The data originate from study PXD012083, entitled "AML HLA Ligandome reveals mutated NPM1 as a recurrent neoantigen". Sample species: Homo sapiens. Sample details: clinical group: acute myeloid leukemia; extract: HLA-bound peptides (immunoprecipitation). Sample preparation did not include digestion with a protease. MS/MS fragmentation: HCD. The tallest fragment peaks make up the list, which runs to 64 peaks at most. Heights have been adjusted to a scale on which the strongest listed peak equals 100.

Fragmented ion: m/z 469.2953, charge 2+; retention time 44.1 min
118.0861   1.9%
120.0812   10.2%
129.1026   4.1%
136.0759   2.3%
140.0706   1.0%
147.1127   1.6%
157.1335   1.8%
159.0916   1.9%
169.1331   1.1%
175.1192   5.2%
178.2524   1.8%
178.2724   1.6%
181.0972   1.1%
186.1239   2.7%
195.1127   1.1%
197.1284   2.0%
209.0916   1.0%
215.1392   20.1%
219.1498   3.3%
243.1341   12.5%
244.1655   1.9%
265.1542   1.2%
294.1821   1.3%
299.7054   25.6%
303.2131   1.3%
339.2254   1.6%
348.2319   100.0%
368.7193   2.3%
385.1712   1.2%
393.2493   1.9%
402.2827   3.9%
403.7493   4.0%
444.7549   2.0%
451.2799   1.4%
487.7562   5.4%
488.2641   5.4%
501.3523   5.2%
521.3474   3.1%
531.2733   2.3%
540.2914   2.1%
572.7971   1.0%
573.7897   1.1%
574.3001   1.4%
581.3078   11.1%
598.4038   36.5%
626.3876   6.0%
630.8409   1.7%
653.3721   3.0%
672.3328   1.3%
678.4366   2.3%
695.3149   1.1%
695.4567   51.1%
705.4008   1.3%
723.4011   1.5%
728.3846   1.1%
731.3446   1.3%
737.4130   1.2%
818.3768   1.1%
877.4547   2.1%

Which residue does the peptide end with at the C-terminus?
Arginine (R)

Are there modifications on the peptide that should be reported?
No, none to report.

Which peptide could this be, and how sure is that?
LEPPVVKR
Assignment confidence: firm

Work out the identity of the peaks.
internal PV-CO at 169.1331, y1 at 175.1192, internal PP at 195.1127, internal PV at 197.1284, a2 at 215.1392, b2 at 243.1341, internal PPV at 294.1821, y5++ at 299.7054, y2 at 303.2131, y6++ at 348.2319, internal PPVV at 393.2493, y3 at 402.2827, y7-H2O++ at 403.7493, y4 at 501.3523, internal PPVVK at 521.3474, y5 at 598.4038, y6-NH3 at 678.4366, y6 at 695.4567

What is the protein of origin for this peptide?
Protein phosphatase 1 regulatory subunit 12A (PPP1R12A, O14974), residues 24 to 31.

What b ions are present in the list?
b2.

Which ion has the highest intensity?
mz=348.2319; ion=y6++; description=the last 6 residues (PPVVKR), charge 2+